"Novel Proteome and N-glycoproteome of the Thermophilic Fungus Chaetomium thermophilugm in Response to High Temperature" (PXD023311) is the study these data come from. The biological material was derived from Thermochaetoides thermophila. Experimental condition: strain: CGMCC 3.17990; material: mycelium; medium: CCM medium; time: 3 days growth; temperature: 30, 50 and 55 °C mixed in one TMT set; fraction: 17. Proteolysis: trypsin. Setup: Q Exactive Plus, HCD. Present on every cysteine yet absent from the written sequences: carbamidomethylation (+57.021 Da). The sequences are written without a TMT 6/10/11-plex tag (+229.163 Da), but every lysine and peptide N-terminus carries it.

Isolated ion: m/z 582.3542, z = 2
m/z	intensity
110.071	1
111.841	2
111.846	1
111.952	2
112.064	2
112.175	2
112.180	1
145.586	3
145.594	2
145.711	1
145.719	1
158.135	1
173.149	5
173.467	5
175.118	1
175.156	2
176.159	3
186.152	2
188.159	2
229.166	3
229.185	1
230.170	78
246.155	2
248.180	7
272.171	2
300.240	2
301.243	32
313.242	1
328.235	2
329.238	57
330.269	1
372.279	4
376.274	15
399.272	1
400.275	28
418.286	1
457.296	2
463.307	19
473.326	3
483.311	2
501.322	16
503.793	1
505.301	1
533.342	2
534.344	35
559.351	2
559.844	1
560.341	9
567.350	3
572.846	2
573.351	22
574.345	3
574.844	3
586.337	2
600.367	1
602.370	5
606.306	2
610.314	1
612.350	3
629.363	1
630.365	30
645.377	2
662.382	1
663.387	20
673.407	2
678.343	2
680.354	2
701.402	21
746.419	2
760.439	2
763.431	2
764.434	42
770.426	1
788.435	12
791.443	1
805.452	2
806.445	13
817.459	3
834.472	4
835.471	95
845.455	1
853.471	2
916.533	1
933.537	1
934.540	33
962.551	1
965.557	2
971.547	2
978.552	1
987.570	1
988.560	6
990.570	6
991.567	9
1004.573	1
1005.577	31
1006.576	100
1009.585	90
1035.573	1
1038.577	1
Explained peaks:
835.471: y(6)
230.170: tag ion
329.238: b(1)
764.434: y(5)
534.344: y(3)
301.243: a(1)
630.365: b(4)
400.275: b(2)
573.351: precursor-H2O++
701.402: b(5)
663.387: y(4)
463.307: y(2)
501.322: b(3)
376.274: y(1)
788.435: b(6)
602.370: a(4)
372.279: a(2)
817.459: y(6)-H2O
612.350: b(4)-H2O
473.326: a(3)
645.377: y(4)-H2O
673.407: a(5)
760.439: a(6)
483.311: b(3)-H2O
746.419: y(5)-H2O
770.426: b(6)-H2O
Putative peptide: VATEASK
Probability correct: 99%
PTMs: only the fixed ones
Molecular formula: C45[13C]8H92N10[15N]2O16
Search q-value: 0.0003
Protein: Histone H2B (CTHT_0048210, G0SAY2)
Protein positions: 87-93